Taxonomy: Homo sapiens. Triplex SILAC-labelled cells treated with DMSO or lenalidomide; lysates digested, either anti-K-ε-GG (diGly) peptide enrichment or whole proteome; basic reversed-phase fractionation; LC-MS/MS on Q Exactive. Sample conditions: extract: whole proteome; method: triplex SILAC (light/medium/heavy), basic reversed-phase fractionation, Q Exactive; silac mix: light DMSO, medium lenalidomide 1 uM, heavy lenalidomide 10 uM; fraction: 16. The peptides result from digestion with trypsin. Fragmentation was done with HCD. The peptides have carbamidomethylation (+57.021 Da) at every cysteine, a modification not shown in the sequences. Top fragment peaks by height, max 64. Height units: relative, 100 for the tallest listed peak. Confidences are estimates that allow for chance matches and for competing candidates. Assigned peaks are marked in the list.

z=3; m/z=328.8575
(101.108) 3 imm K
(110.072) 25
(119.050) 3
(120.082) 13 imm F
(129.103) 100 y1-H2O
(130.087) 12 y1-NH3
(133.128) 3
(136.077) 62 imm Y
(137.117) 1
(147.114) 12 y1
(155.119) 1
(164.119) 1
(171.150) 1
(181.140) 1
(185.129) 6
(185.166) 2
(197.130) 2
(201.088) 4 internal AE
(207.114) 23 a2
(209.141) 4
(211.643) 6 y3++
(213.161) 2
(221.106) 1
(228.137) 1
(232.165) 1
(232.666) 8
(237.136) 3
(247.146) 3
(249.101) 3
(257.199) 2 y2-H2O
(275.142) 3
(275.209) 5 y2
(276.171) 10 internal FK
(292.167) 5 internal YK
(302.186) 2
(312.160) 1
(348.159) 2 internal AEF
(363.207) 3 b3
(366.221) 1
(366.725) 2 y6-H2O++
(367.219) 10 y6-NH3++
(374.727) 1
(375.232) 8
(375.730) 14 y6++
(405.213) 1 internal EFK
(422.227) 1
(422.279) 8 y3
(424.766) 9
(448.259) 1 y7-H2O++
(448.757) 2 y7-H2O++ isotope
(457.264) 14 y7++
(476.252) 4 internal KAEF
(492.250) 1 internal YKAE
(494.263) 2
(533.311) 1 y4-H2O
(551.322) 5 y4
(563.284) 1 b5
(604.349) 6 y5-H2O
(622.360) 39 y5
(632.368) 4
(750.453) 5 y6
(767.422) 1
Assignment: AYKAEFKK
Chance of being right: 99%
Modifications: none; Molecular formula: C47H73N11O12; Taxon: Homo sapiens; Stretches of unproven order: none